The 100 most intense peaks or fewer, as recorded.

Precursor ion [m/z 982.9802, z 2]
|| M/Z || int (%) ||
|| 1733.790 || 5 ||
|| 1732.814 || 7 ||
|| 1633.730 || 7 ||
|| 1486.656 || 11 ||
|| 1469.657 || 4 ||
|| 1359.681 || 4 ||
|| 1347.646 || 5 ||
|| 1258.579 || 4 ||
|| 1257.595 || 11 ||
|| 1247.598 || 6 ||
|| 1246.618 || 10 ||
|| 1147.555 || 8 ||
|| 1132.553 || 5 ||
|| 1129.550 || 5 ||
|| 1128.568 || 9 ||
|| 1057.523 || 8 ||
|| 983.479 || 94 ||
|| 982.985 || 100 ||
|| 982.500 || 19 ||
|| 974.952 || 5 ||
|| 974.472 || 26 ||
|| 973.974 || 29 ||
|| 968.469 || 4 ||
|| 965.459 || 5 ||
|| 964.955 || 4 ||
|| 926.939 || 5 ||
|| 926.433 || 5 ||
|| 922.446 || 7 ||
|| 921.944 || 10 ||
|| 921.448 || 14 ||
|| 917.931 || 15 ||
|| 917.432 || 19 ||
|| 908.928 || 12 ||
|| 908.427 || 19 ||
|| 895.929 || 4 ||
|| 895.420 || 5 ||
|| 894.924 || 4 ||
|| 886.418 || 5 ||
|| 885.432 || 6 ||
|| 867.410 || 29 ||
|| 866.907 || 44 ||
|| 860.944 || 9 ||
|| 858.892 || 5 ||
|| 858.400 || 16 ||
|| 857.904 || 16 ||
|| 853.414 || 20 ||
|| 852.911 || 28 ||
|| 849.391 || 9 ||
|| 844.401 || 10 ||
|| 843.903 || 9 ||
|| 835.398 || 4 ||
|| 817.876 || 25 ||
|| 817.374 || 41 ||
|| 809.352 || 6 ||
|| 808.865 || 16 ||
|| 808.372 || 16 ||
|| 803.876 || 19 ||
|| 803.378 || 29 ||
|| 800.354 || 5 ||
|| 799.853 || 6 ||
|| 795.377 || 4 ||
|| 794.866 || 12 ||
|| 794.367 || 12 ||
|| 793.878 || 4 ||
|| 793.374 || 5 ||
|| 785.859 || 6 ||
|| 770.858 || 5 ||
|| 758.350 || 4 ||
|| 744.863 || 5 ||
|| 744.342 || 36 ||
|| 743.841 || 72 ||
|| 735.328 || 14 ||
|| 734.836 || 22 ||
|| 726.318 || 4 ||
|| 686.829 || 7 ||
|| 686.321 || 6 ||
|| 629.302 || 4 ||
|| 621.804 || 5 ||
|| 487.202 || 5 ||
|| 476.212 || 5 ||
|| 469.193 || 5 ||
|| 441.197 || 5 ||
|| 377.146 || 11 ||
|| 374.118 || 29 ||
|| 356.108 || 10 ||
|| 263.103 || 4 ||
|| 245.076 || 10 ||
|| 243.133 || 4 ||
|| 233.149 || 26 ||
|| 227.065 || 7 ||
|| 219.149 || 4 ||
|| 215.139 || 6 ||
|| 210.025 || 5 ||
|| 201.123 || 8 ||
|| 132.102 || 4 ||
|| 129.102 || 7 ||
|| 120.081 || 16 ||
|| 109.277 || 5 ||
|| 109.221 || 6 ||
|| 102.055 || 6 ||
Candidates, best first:
- EDEINKRTAAENDFVTL, high
Modified residues: none; Molecular formula: C83H133N23O32; Monoisotopic mass: 1963.9487 Da; Matched intensity: 52%; Organism: Homo sapiens; Measured neutral mass: 1963.946 Da
Peak labels: b13^2+ = 743.841, b15^2+ = 866.907, b14^2+ = 817.374, b13^2+ isotope = 744.342, b3 = 374.118, b15^2+ isotope = 867.410, parent-18^2+ = 973.974, parent-18^2+ isotope = 974.472, y2 = 233.149, b14^2+ isotope = 817.876, b13-18^2+ = 734.836, y8 = 908.427, b16^2+ = 917.432, b14-18^2+ = 808.372, imm F = 120.081, b15-18^2+ = 857.904, b15-18^2+ isotope = 858.400, b16^2+ isotope = 917.931, b13-17^2+ = 735.328, b13 = 1486.656, int. NDF = 377.146, b11 = 1257.595, b3-18 = 356.108, b2 = 245.076, b10 = 1128.568, y15^2+ = 860.944, int. VT = 201.123, b9 = 1057.523, b2-18 = 227.065, b14 = 1633.730, b15 = 1732.814, b12^2+ = 686.321, y2-18 = 215.139, b7 = 885.432, a1 = 102.055, b4-18 = 469.193, b4 = 487.202, int. NDFV = 476.212, b13-17 = 1469.657, b8-18 = 968.469, b11^2+ = 629.302, int. DF = 263.103, y1 = 132.102, int. EI = 243.133

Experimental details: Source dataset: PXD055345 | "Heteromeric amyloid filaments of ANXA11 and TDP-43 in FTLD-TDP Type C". Sample: Homo sapiens. Sample details: material: prefrontal cortex, sarkosyl-insoluble filament extract; clinical group: FTLD-TDP type C; extract: sarkosyl-insoluble, chymotrypsin digest; fraction: 1. The enzyme used for digestion was chymotrypsin. Instrument: Q Exactive Plus (fragmentation by HCD).